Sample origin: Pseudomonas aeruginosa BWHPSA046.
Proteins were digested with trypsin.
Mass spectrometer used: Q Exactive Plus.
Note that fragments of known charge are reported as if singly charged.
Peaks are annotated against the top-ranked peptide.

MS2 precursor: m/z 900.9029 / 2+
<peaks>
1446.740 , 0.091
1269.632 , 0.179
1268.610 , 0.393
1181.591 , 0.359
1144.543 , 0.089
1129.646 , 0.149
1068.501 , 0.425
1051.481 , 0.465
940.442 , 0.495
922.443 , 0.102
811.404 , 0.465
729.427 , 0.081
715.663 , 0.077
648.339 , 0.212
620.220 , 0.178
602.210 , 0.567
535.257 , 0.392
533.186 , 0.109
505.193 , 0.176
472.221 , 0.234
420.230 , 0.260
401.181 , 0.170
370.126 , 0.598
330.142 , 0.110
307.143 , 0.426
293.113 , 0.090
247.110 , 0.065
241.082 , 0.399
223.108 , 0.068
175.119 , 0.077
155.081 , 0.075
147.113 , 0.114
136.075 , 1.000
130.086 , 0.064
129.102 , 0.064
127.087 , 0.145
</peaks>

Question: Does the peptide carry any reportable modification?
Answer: Yes. To report: cyclisation to pyroglutamate on the N-terminus and carbamidomethylation on C13.

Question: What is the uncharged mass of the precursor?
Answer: (m/z − 1.00728) × 2 = 1799.791 Da.

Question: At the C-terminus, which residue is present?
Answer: K = lysine.

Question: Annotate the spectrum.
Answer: y1 (147.113), y2 (307.143), y3 (420.230), y4 (535.257), y5 (648.339), y6 (811.404), y7 (940.442), y8 (1068.501), y9 (1181.591), y10 (1268.610), b2 (241.082), b3 (370.126), b4 (533.186), b5 (620.220), y1-H2O (129.102), y1-NH3 (130.086), y7-H2O (922.443), y8-NH3 (1051.481), b5-H2O (602.210), a4 (505.193), int. EY (293.113), imm(Y) (136.075)

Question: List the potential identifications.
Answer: [-17.0265]-QEEYSLQEYLDLC[+57.0215]K
Posterior probability: 99%
Alternatives: none found

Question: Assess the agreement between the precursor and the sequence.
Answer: The deviation from the calculated m/z of 900.9035 is -0.6 ppm.

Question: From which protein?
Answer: PrkA AAA domain protein (CAZ10_18930, A0A072ZDF1), residues 16 to 29 (not unique: other genes encoding it, 2).